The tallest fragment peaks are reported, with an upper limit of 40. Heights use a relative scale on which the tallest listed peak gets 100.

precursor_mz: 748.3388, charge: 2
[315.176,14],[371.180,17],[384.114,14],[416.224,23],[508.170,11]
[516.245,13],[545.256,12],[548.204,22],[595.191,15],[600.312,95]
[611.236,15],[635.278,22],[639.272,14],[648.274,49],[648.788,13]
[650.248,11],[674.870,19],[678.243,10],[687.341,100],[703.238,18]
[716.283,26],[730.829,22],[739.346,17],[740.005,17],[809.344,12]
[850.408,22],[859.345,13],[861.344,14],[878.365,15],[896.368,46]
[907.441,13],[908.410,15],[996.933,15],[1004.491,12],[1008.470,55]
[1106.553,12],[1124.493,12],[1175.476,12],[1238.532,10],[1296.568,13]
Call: SLGN[Deamidated]DTGYSPSPSGR
Confidence: 70%
Observed mass: 1494.663 Da
Peak assignments: y4+ (416.224), y6+ +PS (600.312), y7+ +S (687.341), y8+ +Y (850.408), y9+ +G (907.441), y10+ +T (1008.470), y12+ +N[Deamidated]D (1238.532), y13++ +G (648.274), b8+ (809.344), b9+ +S (896.368), y13-H2O++ (639.272), b9-H2O+ (878.365), precursor-H2O++ (739.346)

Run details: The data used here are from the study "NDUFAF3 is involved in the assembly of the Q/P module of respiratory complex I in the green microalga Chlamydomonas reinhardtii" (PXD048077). Sample species: Chlamydomonas reinhardtii. Sample conditions: material: purified mitochondria; extract: immunoprecipitation eluate. The peptides result from digestion with trypsin. The instrument was Q Exactive.